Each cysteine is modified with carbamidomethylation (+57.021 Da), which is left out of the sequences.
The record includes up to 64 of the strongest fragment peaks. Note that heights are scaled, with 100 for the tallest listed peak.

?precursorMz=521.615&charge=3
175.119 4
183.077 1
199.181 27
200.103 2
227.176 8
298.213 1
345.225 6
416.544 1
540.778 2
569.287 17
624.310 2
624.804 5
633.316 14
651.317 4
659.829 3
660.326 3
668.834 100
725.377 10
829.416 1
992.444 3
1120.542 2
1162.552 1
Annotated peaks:
175.119 → y1
345.225 → y3
540.778 → y9^2+
569.287 → y10^2+
633.316 → y11^2+
668.834 → y12^2+
725.377 → y13^2+
227.176 → b2
298.213 → b3
829.416 → y7-NH3
1120.542 → y10-NH3
624.310 → y11-H2O^2+
624.804 → y11-NH3^2+
659.829 → y12-H2O^2+
660.326 → y12-NH3^2+
199.181 → a2
200.103 → int AQ
Candidate: LIAQGSFTERDAVR (0.99)
Formula: C67H111N21O22
Theoretical neutral mass: 1561.8213 Da
Residues whose order the peaks leave open: S6-D11, A12-V13

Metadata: The sample: run type: standard. Spectra were acquired by HCD fragmentation. These are synthetic peptides, not a digest.